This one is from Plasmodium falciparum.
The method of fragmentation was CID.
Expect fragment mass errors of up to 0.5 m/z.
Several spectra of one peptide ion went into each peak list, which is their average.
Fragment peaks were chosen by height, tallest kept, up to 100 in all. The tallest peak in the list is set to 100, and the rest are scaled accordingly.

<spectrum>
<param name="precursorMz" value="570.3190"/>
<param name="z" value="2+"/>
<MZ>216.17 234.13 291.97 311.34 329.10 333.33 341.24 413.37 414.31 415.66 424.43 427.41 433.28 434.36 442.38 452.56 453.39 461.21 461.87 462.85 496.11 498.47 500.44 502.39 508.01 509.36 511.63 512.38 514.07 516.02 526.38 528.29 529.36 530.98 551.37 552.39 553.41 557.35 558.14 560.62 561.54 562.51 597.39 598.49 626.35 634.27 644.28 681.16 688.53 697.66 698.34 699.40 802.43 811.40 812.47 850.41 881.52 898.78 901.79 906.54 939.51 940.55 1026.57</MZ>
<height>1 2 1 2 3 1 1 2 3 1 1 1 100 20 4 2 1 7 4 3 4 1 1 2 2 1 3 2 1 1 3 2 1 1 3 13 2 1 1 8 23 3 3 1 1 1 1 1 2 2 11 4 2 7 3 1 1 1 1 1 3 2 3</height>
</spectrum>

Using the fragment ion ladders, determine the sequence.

Precursor m/z 570.3190 at 2+ works out to 1138.623 Da neutral mass.

y series, read from the C-terminus, starting from water plus a proton (19.018):
y2 234.13: +215.11 = a gap consistent with K/Q + S, or N + T
y4 496.11: +261.98 = a gap consistent with D + F, or D + M(+15.99), or M + M, or V + Y
y5 597.39: +101.28 = T
y6 698.34: +100.95 = T
y7 811.40: +113.06 = L/I
y8 939.51: +128.11 = K/Q
y9 1026.57: +87.06 = S
MH+ - last y ion: 113.06 = L/I

b ladder, read from the N-terminal end, beginning with a proton (1.007):
b? 329.10: +328.09 = an open gap
b? 442.38: +113.28 = L/I

Reading, N- to C-terminus: LS(K/Q)LTT[gap 261.98][gap 215.11] (unresolved stretches are given as masses). L is written for L/I.

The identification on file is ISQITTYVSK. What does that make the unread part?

- YV: calculated 262.132, observed 261.98
- SK: calculated 215.127, observed 215.11
Calculated mass 1138.623 Da; observed 1138.623 Da.

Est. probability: 99%
Labelled peaks: 234.13 -> y2+ | 496.11 -> y4+ | 597.39 -> y5+ | 698.34 -> y6+ | 811.40 -> y7+ | 939.51 -> y8+ | 1026.57 -> y9+ | 329.10 -> b3+ | 442.38 -> b4+ | 311.34 -> b3-H2O+ | 526.38 -> b5-NH3+ | 414.31 -> a4+ | 561.54 -> prec-H2O++ | 598.49 -> y5+ 13C | 699.40 -> y6+ 13C | 812.47 -> y7+ 13C | 940.55 -> y8+ 13C